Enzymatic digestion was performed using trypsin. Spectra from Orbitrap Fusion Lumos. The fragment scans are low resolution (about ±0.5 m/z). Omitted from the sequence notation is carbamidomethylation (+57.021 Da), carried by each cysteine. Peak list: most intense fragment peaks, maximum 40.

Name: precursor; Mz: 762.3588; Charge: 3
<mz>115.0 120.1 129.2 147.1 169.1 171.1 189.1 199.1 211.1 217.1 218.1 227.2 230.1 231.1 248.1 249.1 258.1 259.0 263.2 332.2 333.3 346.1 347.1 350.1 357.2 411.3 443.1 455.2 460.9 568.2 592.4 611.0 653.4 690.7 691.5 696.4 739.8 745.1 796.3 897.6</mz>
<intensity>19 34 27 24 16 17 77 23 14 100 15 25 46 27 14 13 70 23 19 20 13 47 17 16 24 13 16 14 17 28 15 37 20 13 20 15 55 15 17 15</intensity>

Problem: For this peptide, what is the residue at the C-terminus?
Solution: K (lysine).

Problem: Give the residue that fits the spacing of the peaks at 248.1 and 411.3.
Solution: The match is tyrosine (Y): gap 163.2, residue mass 163.1.

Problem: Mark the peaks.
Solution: 120.1 -> imm F | 129.2 -> y1-H2O | 147.1 -> y1 | 189.1 -> a2 | 199.1 -> b2-H2O | 217.1 -> b2 | 248.1 -> y2 | 263.2 -> y4^2 | 346.1 -> b3 | 411.3 -> y3 | 611.0 -> y10^2 | 653.4 -> y5 | 690.7 -> y11^2 or y17^3 | 739.8 -> y12^2 | 796.3 -> y13^2

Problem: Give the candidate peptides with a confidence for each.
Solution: SEEFSDLPCPVEEIKNYTK - confident

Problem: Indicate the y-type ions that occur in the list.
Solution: y1, y2, y3, y4, y5, y10, y12 and y13.

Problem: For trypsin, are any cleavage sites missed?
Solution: missed=1; after K15.